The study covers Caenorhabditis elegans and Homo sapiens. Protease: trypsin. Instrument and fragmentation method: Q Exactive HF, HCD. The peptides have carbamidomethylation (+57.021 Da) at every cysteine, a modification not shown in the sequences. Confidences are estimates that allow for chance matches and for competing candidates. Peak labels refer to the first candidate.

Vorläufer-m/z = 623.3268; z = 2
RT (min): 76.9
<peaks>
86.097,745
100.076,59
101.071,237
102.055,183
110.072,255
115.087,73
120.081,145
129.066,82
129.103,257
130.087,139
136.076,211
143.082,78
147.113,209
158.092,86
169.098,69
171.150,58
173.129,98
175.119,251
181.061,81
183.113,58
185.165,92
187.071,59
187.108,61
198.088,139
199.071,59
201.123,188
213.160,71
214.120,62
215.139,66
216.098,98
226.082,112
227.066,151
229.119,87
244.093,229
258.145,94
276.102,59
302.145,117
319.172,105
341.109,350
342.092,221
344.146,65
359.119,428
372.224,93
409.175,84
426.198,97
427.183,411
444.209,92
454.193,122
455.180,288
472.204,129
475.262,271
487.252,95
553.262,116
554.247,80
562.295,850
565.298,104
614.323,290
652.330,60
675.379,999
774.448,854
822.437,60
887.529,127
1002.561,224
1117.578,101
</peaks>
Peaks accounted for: 175.119 y1 | 319.172 y3 | 475.262 y5 | 562.295 y6 | 675.379 y7 | 774.448 y8 | 887.529 y9 | 1002.561 y10 | 1117.578 y11 | 244.093 b2 | 359.119 b3 | 472.204 b4 | 158.092 y1-NH3 | 302.145 y3-NH3 | 226.082 b2-H2O | 227.066 b2-NH3 | 341.109 b3-H2O | 342.092 b3-NH3 | 454.193 b4-H2O | 455.180 b4-NH3 | 553.262 b5-H2O | 554.247 b5-NH3 | 101.071 a1 | 216.098 a2 | 444.209 a4 | 614.323 parent-H2O 2+ | 169.098 int. VS-H2O | 173.129 int. IS-CO | 183.113 int. IS-H2O | 185.165 int. IV-CO | 187.108 int. VS | 201.123 int. IS | 213.160 int. IV | 229.119 int. DI | 258.145 int. ISG | 344.146 int. DDI | 86.097 immonium L/I
Putative peptide: QDDIVISGVSGR, probability 99%
Mods: none
Theoretical neutral mass: 1244.6361 Da
From protein: Fatty acid synthase (fasn-1, P91871)
Order not fixed by the main ion series: G8-V9, S10-G11